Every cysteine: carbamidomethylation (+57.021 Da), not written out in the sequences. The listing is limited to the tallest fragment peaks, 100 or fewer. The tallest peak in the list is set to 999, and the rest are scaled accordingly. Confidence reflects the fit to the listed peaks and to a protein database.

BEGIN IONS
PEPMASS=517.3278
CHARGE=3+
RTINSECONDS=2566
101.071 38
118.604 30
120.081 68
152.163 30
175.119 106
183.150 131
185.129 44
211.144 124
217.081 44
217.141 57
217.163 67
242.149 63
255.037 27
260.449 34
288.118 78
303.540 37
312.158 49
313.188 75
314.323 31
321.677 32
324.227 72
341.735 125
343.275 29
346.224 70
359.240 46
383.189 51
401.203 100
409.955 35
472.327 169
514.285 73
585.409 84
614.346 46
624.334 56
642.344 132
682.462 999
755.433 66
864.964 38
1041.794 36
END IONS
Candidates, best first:
1. LSEALQIIPIILAR, near certain
Formula: C72H128N18O19 | Mass error: +0.8 ppm | Share of listed intensity explained: 80% | Species: Anncaliia algerae | Observed mass: 1548.962 Da
What each peak is: 101.07 is immonium Q | 175.12 is y1 | 183.15 is internal IP-CO | 185.13 is internal AL | 211.14 is internal IP | 217.08 is internal SE | 242.15 is internal LQ | 288.12 is internal SEA | 312.16 is b3-H2O | 313.19 is internal ALQ | 324.23 is internal IIP | 341.74 is y6++ | 359.24 is y3 | 383.19 is b4-H2O | 401.20 is b4 | 472.33 is y4 | 514.29 is b5 | 585.41 is y5 | 624.33 is b6-H2O | 642.34 is b6 | 682.46 is y6 | 755.43 is b7

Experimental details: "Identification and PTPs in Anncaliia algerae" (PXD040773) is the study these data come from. Sample species: Anncaliia algerae. Sample conditions: material: purified polar tubes from germinated spores; extract: sequential extract: 2.5% SDS, then 2.5% SDS with 100 mM DTT. The protease used was trypsin. Instrument: Q Exactive HF, HCD.